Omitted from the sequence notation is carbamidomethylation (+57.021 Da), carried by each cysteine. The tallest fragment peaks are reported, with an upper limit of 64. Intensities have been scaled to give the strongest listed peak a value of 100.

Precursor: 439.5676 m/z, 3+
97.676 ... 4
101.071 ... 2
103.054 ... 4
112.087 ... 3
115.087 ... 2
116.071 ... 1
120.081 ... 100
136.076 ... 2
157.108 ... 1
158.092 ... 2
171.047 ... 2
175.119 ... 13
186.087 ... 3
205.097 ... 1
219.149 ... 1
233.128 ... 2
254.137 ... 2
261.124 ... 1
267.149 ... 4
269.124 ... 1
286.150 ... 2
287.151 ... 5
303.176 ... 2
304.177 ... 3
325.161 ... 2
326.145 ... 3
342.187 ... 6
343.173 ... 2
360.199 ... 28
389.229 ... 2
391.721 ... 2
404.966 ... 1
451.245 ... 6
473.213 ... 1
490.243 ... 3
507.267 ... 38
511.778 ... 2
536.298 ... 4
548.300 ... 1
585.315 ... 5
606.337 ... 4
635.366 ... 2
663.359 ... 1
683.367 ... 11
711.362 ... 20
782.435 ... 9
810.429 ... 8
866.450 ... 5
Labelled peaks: 120.081: imm F | 507.267: y4 | 360.199: y3 | 711.362: b5 | 175.119: y1 | 683.367: a5 | 782.435: a6 | 810.429: b6 | 451.245: b3 | 342.187: y3-H2O | 866.450: y7 | 585.315: y9++ | 606.337: y5 | 267.149: a2 | 490.243: y4-NH3 | 112.087: imm R-NH3 | 186.087: int. GQ | 304.177: int. FR | 101.071: imm Q | 511.778: y8++ | 303.176: y2 | 286.150: y2-NH3 | 158.092: y1-NH3 | 343.173: y3-NH3 | 233.128: int. PY-CO | 254.137: y4++ | 136.076: imm Y | 157.108: y1-H2O | 205.097: int. FG | 261.124: int. PY | 548.300: b4
Putative peptide: FFRPYVFGQR (99%)
PTMs: none | Elemental formula: C65H89N17O13 | Bonds covered: 9 of 9 | Protein: Uncharacterized protein (LtaPh_1612200, A0A640KCQ4) | Taxon: Leishmania tarentolae | Measured neutral mass: 1315.681 Da

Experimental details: Organisms in this study: Leishmania tarentolae and Trypanosoma cruzi cruzi. Protease for the digest: trypsin. Mass spectrometer: Q Exactive. Fragmentation method: HCD.